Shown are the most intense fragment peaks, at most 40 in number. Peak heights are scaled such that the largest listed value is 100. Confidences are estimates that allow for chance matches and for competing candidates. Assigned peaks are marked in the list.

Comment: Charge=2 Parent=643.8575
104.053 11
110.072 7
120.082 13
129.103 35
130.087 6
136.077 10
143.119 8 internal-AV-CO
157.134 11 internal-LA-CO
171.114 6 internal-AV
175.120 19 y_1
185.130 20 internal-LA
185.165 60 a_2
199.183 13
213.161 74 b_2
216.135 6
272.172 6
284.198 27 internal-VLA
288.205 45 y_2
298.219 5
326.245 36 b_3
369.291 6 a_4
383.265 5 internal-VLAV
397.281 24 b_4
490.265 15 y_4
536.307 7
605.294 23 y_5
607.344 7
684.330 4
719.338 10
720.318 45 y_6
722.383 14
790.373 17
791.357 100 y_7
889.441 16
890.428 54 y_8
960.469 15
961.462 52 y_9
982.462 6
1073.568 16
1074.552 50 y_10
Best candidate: LVLAVAN[Deamidated]DSDIR
Posterior probability: 0.98
Calculated monoisotopic mass: 1285.6878 Da
Mass error: +9.8 ppm
Cleavages seen: 9 of 11
Order taken from the database: L1-V2, S9-D10

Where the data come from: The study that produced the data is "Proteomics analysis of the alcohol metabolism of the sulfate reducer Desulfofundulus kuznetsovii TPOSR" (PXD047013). Sample source (organism): Desulfofundulus sp. TPOSR. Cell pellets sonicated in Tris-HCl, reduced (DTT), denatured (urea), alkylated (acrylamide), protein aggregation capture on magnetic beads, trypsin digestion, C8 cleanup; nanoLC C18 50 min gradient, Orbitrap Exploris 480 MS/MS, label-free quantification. Conditions of this sample: strain: TPOSR (DSM 110707); genome: GCF_011393055.1; material: cells; treatment: lactate (20 mM) as electron donor; time: mid-exponential phase. The proteins had been digested by trypsin. Fragment spectra were generated by HCD and measured on Orbitrap Exploris 480.